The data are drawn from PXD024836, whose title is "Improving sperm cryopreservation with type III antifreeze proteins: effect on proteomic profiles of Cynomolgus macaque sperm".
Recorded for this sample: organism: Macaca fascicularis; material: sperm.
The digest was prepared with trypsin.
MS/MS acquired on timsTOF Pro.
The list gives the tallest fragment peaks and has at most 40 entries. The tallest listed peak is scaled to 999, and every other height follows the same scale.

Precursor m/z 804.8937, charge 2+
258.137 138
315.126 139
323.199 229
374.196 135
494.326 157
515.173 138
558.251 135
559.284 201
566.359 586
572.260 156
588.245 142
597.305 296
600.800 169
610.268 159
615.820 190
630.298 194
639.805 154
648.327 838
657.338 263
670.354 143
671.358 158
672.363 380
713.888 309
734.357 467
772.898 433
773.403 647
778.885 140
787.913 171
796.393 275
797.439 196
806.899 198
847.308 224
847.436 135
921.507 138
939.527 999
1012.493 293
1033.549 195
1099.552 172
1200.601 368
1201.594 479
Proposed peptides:
#1 GSGISSSSVLHGM(+15.99)VFK (0.60)
#2 something else (0.40)
Fragment ions: 558.251 (b7-H2O) | 597.305 (y5) | 734.357 (y6) | 772.898 (parent-CH4SO^2+) | 773.403 (parent-CH4SO^2+ iso1) | 796.393 (parent-NH3^2+) | 847.436 (y7) | 1012.493 (b11) | 1033.549 (y9)